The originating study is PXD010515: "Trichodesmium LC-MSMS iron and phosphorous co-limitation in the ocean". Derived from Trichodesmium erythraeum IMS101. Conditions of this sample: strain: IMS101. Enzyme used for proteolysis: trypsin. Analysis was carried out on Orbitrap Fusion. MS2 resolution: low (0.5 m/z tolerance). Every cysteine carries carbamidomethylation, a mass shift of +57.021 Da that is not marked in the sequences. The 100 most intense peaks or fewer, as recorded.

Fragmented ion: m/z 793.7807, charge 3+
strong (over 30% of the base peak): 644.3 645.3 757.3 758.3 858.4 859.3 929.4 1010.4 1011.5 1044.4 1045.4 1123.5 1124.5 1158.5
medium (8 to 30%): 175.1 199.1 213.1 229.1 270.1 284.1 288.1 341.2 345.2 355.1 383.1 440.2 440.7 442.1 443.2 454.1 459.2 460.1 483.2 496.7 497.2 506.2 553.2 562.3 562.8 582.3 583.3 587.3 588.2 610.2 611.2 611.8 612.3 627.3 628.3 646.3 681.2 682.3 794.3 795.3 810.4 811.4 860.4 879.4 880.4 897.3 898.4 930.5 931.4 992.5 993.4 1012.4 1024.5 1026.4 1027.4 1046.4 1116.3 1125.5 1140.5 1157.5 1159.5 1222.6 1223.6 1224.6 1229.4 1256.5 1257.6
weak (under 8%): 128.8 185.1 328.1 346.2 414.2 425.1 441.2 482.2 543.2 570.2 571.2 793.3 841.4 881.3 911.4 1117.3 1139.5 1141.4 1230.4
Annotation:
y6: 644.3
y10: 1044.4
b10: 1010.4
b11: 1123.5
y7: 757.3
b10 iso1: 1011.5
y8: 858.4
y9: 929.4
y11: 1157.5
b9-H2O: 879.4
b9: 897.3
b6: 582.3
b12: 1222.6
y3: 345.2
b7: 681.2
y5: 587.3
y4: 459.2
b8: 810.4
y6-NH3: 627.3
y4-NH3: 442.1
y1: 175.1
b10-NH3: 993.4
y12: 1256.5
y10-H2O: 1026.4
b7^2: 341.2
y11-NH3: 1140.5
b11^2: 562.3
b12^2: 611.8
b10-H2O: 992.5
b9 iso1: 898.4
b5: 483.2
b11-H2O^2: 553.2
b8 iso1: 811.4
y2-H2O: 270.1
y2: 288.1
y3-NH3: 328.1
y11-H2O: 1139.5
y11-NH3 iso1: 1141.4
y9-H2O: 911.4
Sequence: KAPDAVVESLLVLDATLGQNGLR (99%)
Modifications: none
Precursor error: +1.4 ppm
From protein: Signal recognition particle receptor FtsY (ftsY, Q118A5)
Residues: 465-487
Taxon: Trichodesmium erythraeum
Precursor neutral mass: 2378.320 Da
Residues whose order the peaks leave open: K1-A5